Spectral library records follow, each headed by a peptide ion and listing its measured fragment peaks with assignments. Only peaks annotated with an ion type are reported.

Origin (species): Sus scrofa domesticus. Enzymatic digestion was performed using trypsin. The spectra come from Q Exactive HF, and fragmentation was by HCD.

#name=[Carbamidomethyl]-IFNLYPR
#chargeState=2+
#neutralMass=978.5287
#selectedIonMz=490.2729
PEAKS
70.066 / 4 = immonium P
86.097 / 12 = immonium L/I
112.087 / 1 = immonium R-17
120.081 / 10 = immonium F
136.076 / 2 = immonium Y
143.118 / 100 = a1
158.093 / 2 = y1-17
175.119 / 7 = y1
200.140 / 2 = NL-28 internal
228.135 / 2 = NL internal
255.145 / 11 = y2-17
262.119 / 4 = FN internal
272.172 / 9 = y2
290.187 / 15 = a2
318.179 / 2 = b2
375.203 / 3 = FNL internal
391.197 / 1 = NLY internal
418.210 / 2 = y3-17
432.224 / 3 = b3
435.235 / 5 = y3
548.320 / 5 = y4
645.336 / 3 = y5-17
662.362 / 24 = y5
809.429 / 16 = y6
Est. probability: 0.85